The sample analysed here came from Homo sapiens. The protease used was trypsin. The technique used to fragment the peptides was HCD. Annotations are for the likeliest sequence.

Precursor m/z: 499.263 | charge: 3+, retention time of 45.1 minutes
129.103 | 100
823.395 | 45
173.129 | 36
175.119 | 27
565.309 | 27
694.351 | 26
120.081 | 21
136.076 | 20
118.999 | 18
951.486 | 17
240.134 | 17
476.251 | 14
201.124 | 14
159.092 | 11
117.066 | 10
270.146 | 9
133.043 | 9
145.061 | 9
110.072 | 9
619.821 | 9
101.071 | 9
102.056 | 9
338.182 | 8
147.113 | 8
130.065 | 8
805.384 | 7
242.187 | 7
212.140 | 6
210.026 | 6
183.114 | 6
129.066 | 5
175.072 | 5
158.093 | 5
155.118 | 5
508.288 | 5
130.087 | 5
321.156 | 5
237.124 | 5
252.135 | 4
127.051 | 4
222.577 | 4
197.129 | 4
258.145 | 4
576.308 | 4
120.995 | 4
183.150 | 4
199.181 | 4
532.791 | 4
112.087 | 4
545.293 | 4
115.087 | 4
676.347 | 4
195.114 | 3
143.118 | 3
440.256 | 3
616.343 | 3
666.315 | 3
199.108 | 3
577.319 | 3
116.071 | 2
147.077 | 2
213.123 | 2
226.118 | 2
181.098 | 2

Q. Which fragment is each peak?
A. y1 +R 175.119, y2 +Y 338.182, y4 +GL 508.288, y5 +G 565.309, y6 +E 694.351, y7 +E 823.395, y8 +K 951.486, y8²⁺ 476.251, y9²⁺ +L 532.791, y10²⁺ +S 576.308, y11²⁺ +S 619.821, b2 +GS 145.061, b3 +L 258.145, b6 +SSL 545.293, y1-NH3 158.093, y2-NH3 321.156, y6-H2O 676.347, y7-H2O 805.384, b2-H2O 127.051, b3-H2O 240.134, a2 117.066, int SS-CO 147.077, int SL-CO 173.129, int SS 175.072, int SL-H2O 183.114, int SL 201.124, int LK 242.187, E immonium 102.056, R-NH3 immonium 112.087, Y immonium 136.076

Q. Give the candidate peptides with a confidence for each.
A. GSLSSLKEEGGLYR (0.99)

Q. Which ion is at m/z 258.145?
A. Ion: b3. m/z: 258.145. Corresponds to the first 3 residues (GSL), charge 1+.

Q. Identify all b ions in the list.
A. b2, b3 and b6.

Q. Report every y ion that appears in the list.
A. y1, y2, y4, y5, y6, y7, y8, y9, y10 and y11.

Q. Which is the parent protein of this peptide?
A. Protein misato homolog 1 (MSTO1, Q9BUK6), residues 74 to 87.